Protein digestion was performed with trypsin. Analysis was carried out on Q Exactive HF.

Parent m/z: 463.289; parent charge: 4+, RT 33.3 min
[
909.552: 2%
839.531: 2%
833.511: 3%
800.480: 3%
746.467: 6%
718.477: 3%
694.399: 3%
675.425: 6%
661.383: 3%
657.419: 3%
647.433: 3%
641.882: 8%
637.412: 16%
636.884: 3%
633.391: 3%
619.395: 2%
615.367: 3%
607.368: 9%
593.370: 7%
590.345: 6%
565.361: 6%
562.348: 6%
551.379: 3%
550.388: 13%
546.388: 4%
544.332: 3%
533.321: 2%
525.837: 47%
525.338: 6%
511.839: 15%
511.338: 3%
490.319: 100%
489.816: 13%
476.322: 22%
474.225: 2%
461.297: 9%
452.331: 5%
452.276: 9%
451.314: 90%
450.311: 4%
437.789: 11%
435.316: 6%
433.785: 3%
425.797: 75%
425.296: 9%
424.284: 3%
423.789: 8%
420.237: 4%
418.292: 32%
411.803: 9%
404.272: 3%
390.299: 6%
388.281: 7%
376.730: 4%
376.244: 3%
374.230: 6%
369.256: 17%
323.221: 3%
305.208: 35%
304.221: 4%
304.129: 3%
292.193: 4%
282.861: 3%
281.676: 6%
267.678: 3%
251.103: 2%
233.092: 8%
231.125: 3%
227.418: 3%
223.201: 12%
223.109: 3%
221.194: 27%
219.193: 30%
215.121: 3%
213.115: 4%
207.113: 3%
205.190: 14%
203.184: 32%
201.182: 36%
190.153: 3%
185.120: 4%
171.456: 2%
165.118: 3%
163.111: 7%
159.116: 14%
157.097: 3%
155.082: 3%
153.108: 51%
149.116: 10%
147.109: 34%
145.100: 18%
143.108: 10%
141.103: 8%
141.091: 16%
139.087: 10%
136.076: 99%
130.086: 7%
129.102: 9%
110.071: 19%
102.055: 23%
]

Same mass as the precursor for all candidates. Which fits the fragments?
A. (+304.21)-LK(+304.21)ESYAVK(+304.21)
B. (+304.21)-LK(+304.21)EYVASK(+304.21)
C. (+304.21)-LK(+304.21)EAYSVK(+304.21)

Choose C, (+304.21)-LK(+304.21)EAYSVK(+304.21). Matching b and y ions: 6 for A, 4 for B and 8 for C.

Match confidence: secure
Peaks accounted for: 490.32 (b3^2+); 136.08 (Imm-Y); 451.31 (y1); 425.80 (b2^2+); 525.84 (b4^2+); 305.21 (intact tag); 418.29 (b1); 102.06 (Imm-E); 637.41 (y3); 607.37 (b5^2+); 641.88 (b6-H2O^2+); 390.30 (a1); 800.48 (y4)